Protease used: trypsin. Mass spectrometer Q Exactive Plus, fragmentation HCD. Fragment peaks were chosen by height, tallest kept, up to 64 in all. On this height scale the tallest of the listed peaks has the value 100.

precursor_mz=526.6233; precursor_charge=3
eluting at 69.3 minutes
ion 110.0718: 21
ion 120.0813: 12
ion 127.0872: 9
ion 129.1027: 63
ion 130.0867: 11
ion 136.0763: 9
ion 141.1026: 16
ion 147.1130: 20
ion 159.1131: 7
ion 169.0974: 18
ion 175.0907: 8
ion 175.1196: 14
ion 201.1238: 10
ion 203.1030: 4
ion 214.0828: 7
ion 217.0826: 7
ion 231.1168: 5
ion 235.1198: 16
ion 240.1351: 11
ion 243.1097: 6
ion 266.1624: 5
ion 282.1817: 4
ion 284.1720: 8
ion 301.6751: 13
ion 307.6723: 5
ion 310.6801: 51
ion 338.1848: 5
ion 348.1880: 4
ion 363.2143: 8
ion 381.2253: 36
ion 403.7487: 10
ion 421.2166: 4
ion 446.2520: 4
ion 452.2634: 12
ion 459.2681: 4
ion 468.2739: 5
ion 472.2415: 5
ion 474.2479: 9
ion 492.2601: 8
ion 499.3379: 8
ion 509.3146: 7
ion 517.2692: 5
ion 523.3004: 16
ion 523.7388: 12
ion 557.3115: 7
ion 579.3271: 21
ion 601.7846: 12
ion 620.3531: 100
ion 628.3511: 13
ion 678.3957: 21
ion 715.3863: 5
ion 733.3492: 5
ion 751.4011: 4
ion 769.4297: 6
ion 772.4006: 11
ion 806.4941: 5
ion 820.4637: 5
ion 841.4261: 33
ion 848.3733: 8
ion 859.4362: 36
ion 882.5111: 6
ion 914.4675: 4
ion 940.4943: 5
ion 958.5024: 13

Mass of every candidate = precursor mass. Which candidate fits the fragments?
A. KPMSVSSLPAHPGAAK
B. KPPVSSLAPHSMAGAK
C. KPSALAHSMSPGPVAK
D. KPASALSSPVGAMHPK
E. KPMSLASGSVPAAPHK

Candidate E: KPMSLASGSVPAAPHK.

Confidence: 0.99
What each peak is:
- 147.1130: y1 +K
- 284.1720: y2 +H
- 381.2253: y3 +P
- 452.2634: y4 +A
- 523.3004: y5 +A
- 620.3531: y6 +P
- 310.6801: y6^2+
- 557.3115: b5
- 628.3511: b6 +A
- 715.3863: b7 +S
- 772.4006: b8 +G
- 859.4362: b9 +S
- 958.5024: b10 +V
- 129.1027: y1-18
- 130.0867: y1-17
- 266.1624: y2-18
- 363.2143: y3-18
- 841.4261: b9-18
- 421.2166: b9-18^2+
- 940.4943: b10-18
- 141.1026: internal-PA-28
- 169.0974: internal-PA
- 201.1238: internal-SL
- 235.1198: internal-PH
- 240.1351: internal-PAA
- 474.2479: internal-PAAPH
- 110.0718: imm(H)